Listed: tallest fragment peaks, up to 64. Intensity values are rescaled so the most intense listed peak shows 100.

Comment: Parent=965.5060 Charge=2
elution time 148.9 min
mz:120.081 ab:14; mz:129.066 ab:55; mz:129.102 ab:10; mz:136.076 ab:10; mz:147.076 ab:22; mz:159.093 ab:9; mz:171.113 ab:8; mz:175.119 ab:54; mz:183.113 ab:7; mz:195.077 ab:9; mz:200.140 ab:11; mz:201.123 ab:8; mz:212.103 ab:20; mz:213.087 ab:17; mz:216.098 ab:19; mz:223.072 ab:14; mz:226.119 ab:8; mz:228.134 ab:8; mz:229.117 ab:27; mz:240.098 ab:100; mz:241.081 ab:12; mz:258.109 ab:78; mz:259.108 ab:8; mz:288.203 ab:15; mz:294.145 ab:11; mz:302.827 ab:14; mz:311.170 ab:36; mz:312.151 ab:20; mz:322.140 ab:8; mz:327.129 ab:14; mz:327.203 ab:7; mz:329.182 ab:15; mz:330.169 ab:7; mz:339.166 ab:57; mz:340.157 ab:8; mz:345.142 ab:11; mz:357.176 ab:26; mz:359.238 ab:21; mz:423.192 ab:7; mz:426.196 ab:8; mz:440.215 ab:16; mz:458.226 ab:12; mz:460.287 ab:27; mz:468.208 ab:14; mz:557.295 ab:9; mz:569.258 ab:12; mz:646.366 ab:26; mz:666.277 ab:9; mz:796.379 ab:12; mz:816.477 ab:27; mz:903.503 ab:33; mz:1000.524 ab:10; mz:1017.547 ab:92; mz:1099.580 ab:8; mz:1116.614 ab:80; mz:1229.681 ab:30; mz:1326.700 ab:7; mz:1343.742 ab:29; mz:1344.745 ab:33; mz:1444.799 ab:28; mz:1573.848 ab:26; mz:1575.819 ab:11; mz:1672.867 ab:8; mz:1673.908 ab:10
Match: EQVETNLVNSGLWTALR (very high, 99%)
PTMs: none; Elemental formula: C84H136N24O28; Precursor mass error: +1.0 ppm; Bonds covered: 13 of 16; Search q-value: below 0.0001; Species: Proteus mirabilis; Measured neutral mass: 1928.997 Da; Order not shown by the fragments: E1-Q2, N6-L7, G11-L12
Marked peaks:
- 175.119: y1
- 288.203: y2
- 359.238: y3
- 460.287: y4
- 646.366: y5
- 816.477: y7
- 903.503: y8
- 1017.547: y9
- 1116.614: y10
- 1343.742: y12
- 1444.799: y13
- 258.109: b2
- 357.176: b3
- 1000.524: y9-NH3
- 1099.580: y10-NH3
- 240.098: b2-H2O
- 241.081: b2-NH3
- 339.166: b3-H2O
- 468.208: b4-H2O
- 569.258: b5-H2O
- 796.379: b7-H2O
- 329.182: a3
- 171.113: int. GL
- 200.140: int. QV-CO
- 201.123: int. VE-CO
- 216.098: int. TN
- 228.134: int. QV
- 229.117: int. VE
- 327.129: int. ETN-H2O
- 327.203: int. NLV
- 330.169: int. VET
- 345.142: int. ETN
- 458.226: int. QVET
- 159.093: imm(W)
- 1344.745: y12 M+1

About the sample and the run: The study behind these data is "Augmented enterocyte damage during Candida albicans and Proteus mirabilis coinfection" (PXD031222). The study's record names Candida albicans and Proteus mirabilis HI4320. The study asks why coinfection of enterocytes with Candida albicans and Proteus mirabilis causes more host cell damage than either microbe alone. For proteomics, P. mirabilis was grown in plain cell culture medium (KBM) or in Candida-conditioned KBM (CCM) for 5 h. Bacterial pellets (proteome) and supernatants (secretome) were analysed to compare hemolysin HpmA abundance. Recorded for this sample: strain: HI4320; medium: KBM cell culture medium; treatment: none (unconditioned medium); time: 5 h. The proteins underwent trypsin digestion. Recorded on Q Exactive HF.